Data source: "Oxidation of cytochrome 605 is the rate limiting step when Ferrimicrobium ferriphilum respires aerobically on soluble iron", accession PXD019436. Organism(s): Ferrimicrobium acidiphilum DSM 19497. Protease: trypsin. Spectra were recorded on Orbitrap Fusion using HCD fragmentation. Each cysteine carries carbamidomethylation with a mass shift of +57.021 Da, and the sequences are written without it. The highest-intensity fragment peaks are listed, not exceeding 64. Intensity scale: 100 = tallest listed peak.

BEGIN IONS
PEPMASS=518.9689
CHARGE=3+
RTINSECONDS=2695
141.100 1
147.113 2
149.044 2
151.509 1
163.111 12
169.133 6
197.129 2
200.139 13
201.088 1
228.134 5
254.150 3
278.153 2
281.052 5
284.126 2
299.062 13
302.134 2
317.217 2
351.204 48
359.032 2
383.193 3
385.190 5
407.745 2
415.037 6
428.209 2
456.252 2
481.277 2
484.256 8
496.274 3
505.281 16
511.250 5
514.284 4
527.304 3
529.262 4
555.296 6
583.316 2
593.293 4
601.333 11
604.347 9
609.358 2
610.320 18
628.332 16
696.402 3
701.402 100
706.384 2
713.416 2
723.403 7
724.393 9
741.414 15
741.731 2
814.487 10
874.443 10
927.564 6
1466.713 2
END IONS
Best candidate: NIAETVLIPVGMVAK
Posterior probability: 0.99
Not ruled out: none
Molecular formula: C70H123N17O20S | Monoisotopic mass: 1553.8851 Da | Mass error: -0.1 ppm | Bonds covered: 10 of 14 | Protein: Uncharacterized protein (FEAC_23670, A0A0D8FRH9) | Residues: 62-76 | Species: Ferrimicrobium acidiphilum | Residues the ladder does not order: N1-I2, A3-E4, G11-M12, V13-A14
Assignments:
| m/z | ion |
|---|---|
| 701.402 | y7 |
| 351.204 | y7 2+ |
| 610.320 | b6-H2O |
| 628.332 | b6 |
| 505.281 | y5 |
| 741.414 | b7 |
| 200.139 | a2 |
| 814.487 | y8 |
| 724.393 | b7-NH3 |
| 604.347 | y6 |
| 484.256 | int. PVGMV |
| 723.403 | b7-H2O |
| 169.133 | int. PV-CO |
| 555.296 | int. PVGMVA |
| 927.564 | y9 |
| 228.134 | b2 |
| 385.190 | int. PVGM |
| 511.250 | b5-H2O |
| 529.262 | b5 |
| 254.150 | int. PVG |
| 284.126 | int. AET-H2O |
| 302.134 | int. AET |
| 317.217 | y3 |
| 428.209 | b4 |
| 147.113 | y1 |
| 407.745 | y8 2+ |
| 713.416 | a7 |
| 197.129 | int. PV |
| 201.088 | int. AE |